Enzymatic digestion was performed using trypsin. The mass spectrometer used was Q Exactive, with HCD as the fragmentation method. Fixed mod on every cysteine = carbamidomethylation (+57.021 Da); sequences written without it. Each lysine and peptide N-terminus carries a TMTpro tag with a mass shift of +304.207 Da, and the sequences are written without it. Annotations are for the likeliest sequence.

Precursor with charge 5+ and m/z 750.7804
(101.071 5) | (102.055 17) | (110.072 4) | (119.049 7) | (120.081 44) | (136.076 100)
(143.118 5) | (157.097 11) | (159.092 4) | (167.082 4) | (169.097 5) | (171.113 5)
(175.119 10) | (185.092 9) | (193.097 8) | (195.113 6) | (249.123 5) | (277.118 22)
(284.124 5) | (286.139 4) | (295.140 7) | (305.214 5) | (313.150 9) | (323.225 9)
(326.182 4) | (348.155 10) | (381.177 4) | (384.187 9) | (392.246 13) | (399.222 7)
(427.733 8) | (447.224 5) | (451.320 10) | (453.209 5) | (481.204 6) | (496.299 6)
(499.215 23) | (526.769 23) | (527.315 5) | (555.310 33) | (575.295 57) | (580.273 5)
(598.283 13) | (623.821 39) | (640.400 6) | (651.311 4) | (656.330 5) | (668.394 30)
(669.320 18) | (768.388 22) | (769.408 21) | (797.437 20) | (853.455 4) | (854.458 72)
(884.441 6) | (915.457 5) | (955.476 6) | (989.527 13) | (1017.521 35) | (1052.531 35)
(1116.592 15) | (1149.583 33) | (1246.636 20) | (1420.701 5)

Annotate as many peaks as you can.
175.12	y1 +R
496.30	y4 +HAL
656.33	y5 +C
769.41	y6 +L
884.44	y7 +D
955.48	y8 +A
1052.53	y9 +P
526.77	y9^2+
1149.58	y10 +P
575.30	y10^2+
1246.64	y11 +P
623.82	y11^2+
1420.70	y13 +SS
392.25	b1 +S
555.31	b2 +Y
668.39	b3 +I
797.44	b4 +E
854.46	b5 +G
1017.52	b6 +Y
1116.59	b7 +V
527.32	a2
640.40	a3
989.53	a6
143.12	int VA-28
157.10	int PS-28
167.08	int PS-18
169.10	int PA
171.11	int VA
185.09	int PS
195.11	int PP
249.12	int FE-28
277.12	int FE
284.12	int PAD
286.14	int ADV
295.14	int PSQ-18
313.15	int PSQ
348.16	int FEA
381.18	int PPAD
384.19	int PSQA
447.22	int YVPS
499.22	int PSQAD
598.28	int PSQADV
101.07	imm(Q)
102.06	imm(E)
110.07	imm(H)
120.08	imm(F)
136.08	imm(Y)
305.21	intact tag

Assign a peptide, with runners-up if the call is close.
SYIEGYVPSQADVAVFEAVSSPPPADLCHALR
ID confidence: 99%